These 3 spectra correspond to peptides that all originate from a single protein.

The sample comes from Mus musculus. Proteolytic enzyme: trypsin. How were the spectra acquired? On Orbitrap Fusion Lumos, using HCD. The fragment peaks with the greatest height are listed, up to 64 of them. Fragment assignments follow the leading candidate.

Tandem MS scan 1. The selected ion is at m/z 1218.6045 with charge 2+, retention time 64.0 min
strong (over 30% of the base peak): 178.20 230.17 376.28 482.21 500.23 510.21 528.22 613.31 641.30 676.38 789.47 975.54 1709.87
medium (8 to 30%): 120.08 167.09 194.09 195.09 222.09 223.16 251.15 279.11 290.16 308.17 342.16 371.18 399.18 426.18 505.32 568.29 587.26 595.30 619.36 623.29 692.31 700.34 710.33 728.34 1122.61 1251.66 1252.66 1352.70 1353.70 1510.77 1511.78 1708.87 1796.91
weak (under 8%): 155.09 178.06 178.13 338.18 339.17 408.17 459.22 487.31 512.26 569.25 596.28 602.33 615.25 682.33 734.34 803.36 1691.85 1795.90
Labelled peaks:
| m/z | ion |
|---|---|
| 120.08 | imm. F |
| 167.09 | int(GH-CO) |
| 195.09 | int(GH) |
| 223.16 | int(HL-CO) |
| 230.17 | tag ion |
| 251.15 | int(HL) |
| 308.17 | int(GHL) |
| 338.18 | int(HLS) |
| 342.16 | int(FGH) |
| 376.28 | y1 |
| 399.18 | int(GFGH) |
| 487.31 | y2-H2O |
| 500.23 | a5 |
| 505.32 | y2 |
| 510.21 | b5-H2O |
| 528.22 | b5 |
| 587.26 | int(PTGTTE) |
| 602.33 | y3-NH3 |
| 613.31 | a6 |
| 619.36 | y3 |
| 623.29 | b6-H2O |
| 641.30 | b6 |
| 676.38 | y4 |
| 700.34 | a7 |
| 710.33 | b7-H2O |
| 728.34 | b7 |
| 789.47 | y5 |
| 975.54 | y6 |
| 1122.61 | y7 |
| 1251.66 | y8 |
| 1252.66 | y8 iso1 |
| 1352.70 | y9 |
| 1353.70 | y9 iso1 |
| 1510.77 | y11 |
| 1511.78 | y11 iso1 |
| 1691.85 | y13-NH3 |
| 1708.87 | y13 |
| 1795.90 | y14 |
Peptide matches:
* EGFGHLSPTGTTEFWLGNEK(tmt) 0.99

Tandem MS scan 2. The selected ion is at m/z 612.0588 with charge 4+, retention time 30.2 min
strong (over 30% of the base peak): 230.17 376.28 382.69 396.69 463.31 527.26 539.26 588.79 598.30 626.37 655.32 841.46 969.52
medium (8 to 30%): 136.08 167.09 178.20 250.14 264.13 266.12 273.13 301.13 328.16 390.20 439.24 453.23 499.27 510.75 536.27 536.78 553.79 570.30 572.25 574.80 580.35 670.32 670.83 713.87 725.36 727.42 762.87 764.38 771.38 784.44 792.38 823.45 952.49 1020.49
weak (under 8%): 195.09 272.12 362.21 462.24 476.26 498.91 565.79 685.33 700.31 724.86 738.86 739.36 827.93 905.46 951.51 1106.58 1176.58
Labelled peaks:
| m/z | ion |
|---|---|
| 136.08 | imm. Y |
| 167.09 | int(GH-CO) |
| 195.09 | int(GH) |
| 230.17 | tag ion |
| 264.13 | b2^2 |
| 266.12 | int(HQ) |
| 272.12 | int(N(deam)GV) |
| 273.13 | int(YH-CO) |
| 301.13 | int(YH) |
| 328.16 | b4^2 |
| 362.21 | a1 |
| 376.28 | y1 |
| 390.20 | b1 |
| 396.69 | b5^2 |
| 453.23 | b6^2 |
| 463.31 | y2 |
| 476.26 | y7-H2O^2 |
| 499.27 | a2 |
| 510.75 | b7^2 |
| 527.26 | b2 |
| 539.26 | b8^2 |
| 553.79 | y8^2 |
| 570.30 | a3 |
| 588.79 | b9^2 |
| 598.30 | b3 |
| 626.37 | y3 |
| 655.32 | b4 |
| 670.32 | b10^2 |
| 670.83 | b10^2 iso1 |
| 727.42 | y4 |
| 738.86 | b11^2 |
| 739.36 | b11^2 iso1 |
| 764.38 | a5 |
| 784.44 | y5 |
| 792.38 | b5 |
| 823.45 | y6-H2O |
| 841.46 | y6 |
| 905.46 | b6 |
| 951.51 | y7-H2O |
| 952.49 | y7-NH3 |
| 969.52 | y7 |
| 1020.49 | b7 |
| 1106.58 | y8 |
| 1176.58 | b9 |
Peptide matches:
* (tmt)-C(cam)HAGHLN(deam)GVYHQGGTYSK(tmt) 0.99

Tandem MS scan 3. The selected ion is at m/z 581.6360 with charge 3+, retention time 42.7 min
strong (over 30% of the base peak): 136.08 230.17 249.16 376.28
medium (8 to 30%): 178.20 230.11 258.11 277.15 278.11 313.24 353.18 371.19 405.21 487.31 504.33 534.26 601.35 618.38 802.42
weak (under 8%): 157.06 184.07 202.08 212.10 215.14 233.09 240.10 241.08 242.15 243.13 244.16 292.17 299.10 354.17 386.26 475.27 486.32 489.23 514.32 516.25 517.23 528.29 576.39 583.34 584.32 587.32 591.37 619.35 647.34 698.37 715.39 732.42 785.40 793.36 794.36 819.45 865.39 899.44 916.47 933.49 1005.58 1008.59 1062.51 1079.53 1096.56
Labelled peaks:
| m/z | ion |
|---|---|
| 136.08 | imm. Y |
| 184.07 | int(NS-H2O) |
| 202.08 | int(NS) |
| 215.14 | int(EI-CO) |
| 230.11 | int(QE-CO) |
| 230.17 | tag ion |
| 240.10 | int(QE-H2O) |
| 242.15 | int(LQ) |
| 243.13 | int(EI) |
| 244.16 | y2-NH3^2 |
| 249.16 | a2 |
| 258.11 | int(QE) |
| 277.15 | b2 |
| 278.11 | int(YN) |
| 353.18 | int(LQE-H2O) |
| 371.19 | int(LQE) |
| 376.28 | y1 |
| 405.21 | b3 |
| 486.32 | y2-H2O |
| 487.31 | y2-NH3 |
| 504.33 | y2 |
| 516.25 | b4-H2O |
| 517.23 | b4-NH3 |
| 534.26 | b4 |
| 601.35 | y3-NH3 |
| 618.38 | y3 |
| 619.35 | a5 |
| 647.34 | b5 |
| 715.39 | y4-NH3 |
| 732.42 | y4 |
| 802.42 | y5-NH3 |
| 819.45 | y5 |
| 916.47 | y6-NH3 |
| 933.49 | y6 |
| 1079.53 | y7-NH3 |
| 1096.56 | y7 |
Peptide matches:
* YLQEIYNSNNQK(tmt) 0.99

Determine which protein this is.
Fibrinogen gamma chain (Fgg, Q8VCM7).

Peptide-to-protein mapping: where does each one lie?
YLQEIYNSNNQK (134-145), EGFGHLSPTGTTEFWLGNEK (238-257), CHAGHLNGVYHQGGTYSK (364-381).

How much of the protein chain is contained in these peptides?
50 of its 436 residues (11%).